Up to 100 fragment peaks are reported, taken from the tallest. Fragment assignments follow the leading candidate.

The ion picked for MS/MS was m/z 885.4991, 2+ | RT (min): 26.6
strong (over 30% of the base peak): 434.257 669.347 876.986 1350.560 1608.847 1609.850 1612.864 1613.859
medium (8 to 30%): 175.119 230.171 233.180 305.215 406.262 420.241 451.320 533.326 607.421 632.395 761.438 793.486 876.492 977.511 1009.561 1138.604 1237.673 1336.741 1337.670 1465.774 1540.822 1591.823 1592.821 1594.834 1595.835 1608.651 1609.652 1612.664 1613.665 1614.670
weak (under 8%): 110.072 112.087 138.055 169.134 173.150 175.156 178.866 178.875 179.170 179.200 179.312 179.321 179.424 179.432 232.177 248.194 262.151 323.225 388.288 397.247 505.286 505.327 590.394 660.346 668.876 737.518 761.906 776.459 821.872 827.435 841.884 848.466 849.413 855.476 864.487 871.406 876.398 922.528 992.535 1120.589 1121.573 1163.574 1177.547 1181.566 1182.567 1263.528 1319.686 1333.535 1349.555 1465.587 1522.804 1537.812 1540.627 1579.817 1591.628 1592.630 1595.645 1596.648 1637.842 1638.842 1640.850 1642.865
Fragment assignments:
451.320  y1 +K[+304.2071]
607.421  y2 +R
793.486  y4 +GE
922.528  y5 +E
1009.561  y6 +S
505.286  y6²⁺
1138.604  y7 +E
1237.673  y8 +V
1336.741  y9 +V
668.876  y9²⁺
434.257  b1 +[+304.2071]-E
533.326  b2 +V
632.395  b3 +V
761.438  b4 +E
848.466  b5 +S
977.511  b6 +E
1163.574  b8 +GE
1319.686  b9 +R
660.346  b9²⁺
590.394  y2-NH3
776.459  y4-NH3
992.535  y6-NH3
1120.589  y7-H2O
1121.573  y7-NH3
406.262  a1
505.327  a2
876.492  parent-H2O²⁺
876.986  parent-NH3²⁺
112.087  R-NH3 immonium
305.215  intact tag
Candidates, best first: {"[+304.2071]-EVVESEGERK[+304.2071]": "99%"}
PTMs: a TMTpro tag on the N-terminus and a TMTpro tag on K10 | Molecular formula: C63[13C]14H130N16[15N]4O26 | Precursor error: +1.1 ppm | Explained intensity: 34% | Cleavages seen: 8 of 9 | Precursor neutral mass: 1768.984 Da

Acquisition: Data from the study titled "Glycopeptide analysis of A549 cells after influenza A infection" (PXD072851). The sample: organism: Homo sapiens; influenza A virus; strain: A549; material: cells; fraction: F14. Proteins were subjected to digestion with trypsin. Peptide fragmentation: HCD.